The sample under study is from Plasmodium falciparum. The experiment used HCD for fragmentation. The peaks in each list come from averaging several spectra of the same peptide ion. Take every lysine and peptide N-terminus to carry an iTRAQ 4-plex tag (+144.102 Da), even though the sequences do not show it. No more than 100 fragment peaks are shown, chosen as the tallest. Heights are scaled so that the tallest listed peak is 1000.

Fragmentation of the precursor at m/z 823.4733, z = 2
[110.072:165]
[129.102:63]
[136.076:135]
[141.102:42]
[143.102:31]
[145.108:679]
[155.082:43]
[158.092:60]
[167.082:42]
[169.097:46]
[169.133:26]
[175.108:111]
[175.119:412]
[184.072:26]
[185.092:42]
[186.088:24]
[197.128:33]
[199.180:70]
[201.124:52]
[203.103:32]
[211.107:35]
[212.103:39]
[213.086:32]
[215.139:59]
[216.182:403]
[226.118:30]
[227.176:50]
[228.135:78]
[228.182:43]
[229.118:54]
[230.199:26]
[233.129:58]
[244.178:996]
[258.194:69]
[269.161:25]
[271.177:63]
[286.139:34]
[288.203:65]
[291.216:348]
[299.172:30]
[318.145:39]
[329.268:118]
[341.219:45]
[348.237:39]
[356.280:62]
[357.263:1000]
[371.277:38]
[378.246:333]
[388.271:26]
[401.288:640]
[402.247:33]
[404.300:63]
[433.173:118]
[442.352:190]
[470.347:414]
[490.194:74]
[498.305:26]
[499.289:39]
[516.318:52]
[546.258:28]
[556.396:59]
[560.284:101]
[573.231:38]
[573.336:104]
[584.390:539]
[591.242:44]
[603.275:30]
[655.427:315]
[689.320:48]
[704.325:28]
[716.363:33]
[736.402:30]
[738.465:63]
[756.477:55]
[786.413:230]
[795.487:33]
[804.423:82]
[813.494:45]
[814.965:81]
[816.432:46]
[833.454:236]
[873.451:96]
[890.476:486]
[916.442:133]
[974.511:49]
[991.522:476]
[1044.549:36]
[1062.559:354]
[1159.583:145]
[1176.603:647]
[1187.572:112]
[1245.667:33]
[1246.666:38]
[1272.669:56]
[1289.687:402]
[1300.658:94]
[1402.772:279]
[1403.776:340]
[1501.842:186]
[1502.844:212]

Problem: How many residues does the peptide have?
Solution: Residue count: 14.

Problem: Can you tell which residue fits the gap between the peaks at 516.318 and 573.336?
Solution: The interval measures 57.018 and matches glycine (G), residue mass 57.021.

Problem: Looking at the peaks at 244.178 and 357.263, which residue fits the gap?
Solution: Observed difference: 113.085. Matching residue: leucine or isoleucine (L/I). Residue mass: 113.084.

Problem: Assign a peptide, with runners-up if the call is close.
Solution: VIINATGPYGDIIR
Conf.: near certain, 99%

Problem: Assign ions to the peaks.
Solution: imm Y at 136.076, whole tag at 145.108, GP internal at 155.082, y1-NH3 at 158.092, y1 at 175.119, NA internal at 186.088, II-CO internal at 199.180, DI-CO internal at 201.124, a1 at 216.182, II internal at 227.176, IN internal at 228.135, DI internal at 229.118, b1 at 244.178, y2-NH3 at 271.177, GDI internal at 286.139, y2 at 288.203, INA internal at 299.172, GPY internal at 318.145, a2 at 329.268, IIN internal at 341.219, b2 at 357.263, y3 at 401.288, PYGD internal at 433.173, a3 at 442.352, b3 at 470.347, y4-H2O at 498.305, y4-NH3 at 499.289, y4 at 516.318, PYGDI internal at 546.258, a4 at 556.396, y5 at 573.336, b4 at 584.390, b5 at 655.427, y6 at 736.402, b6-H2O at 738.465, b6 at 756.477, b7-H2O at 795.487, b7 at 813.494, prec-NH3²⁺ at 814.965, y7-NH3 at 816.432, y7 at 833.454, y8-NH3 at 873.451, y8 at 890.476, y9 at 991.522, y10-H2O at 1044.549, y10 at 1062.559, y11-NH3 at 1159.583, y11 at 1176.603, b11 at 1245.667, b11 13C at 1246.666, y12-NH3 at 1272.669, y12 at 1289.687, y13 at 1402.772, y13 13C at 1403.776

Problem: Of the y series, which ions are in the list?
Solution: y1, y2, y3, y4, y5, y6, y7, y8, y9, y10, y11, y12 and y13.

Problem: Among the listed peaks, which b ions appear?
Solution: b1, b2, b3, b4, b5, b6, b7 and b11.

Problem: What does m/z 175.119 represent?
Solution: m/z: 175.119 | Ion: y1 | Description: the last residue (R), charge 1+